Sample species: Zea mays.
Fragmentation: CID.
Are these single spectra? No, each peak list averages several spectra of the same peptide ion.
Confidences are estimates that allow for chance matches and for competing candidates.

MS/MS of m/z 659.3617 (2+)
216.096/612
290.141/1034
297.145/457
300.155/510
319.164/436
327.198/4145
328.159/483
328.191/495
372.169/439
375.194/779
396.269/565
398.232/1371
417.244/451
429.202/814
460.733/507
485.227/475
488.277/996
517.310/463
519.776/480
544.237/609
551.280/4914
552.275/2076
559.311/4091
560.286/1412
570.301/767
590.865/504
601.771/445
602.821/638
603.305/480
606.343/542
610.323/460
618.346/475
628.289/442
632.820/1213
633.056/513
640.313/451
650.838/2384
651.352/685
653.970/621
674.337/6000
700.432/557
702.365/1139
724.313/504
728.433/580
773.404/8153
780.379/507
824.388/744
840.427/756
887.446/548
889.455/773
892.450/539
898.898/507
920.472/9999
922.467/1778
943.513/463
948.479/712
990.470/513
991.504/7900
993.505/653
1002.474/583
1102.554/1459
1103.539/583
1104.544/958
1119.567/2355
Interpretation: VVQAFVDALEAR
Estimated probability: 99%
Lower-ranked matches: none close
PTMs: none; Chemical formula: C59H96N16O18; Calculated monoisotopic mass: 1316.7089 Da; Share of listed intensity explained: 63%; Backbone bonds with an ion: 8 of 11; Order not fixed by the main ion series: E10-R12
Matched peaks: {"920.472": "y8", "773.404": "y7", "991.504": "y9", "674.337": "y6", "551.280": "y10-H2O 2+", "327.198": "b3", "559.311": "y5", "650.838": "p-NH3 2+", "1119.567": "y10", "560.286": "y10 2+", "398.232": "b4", "488.277": "y4", "375.194": "y3", "300.155": "internal DAL", "943.513": "b9"}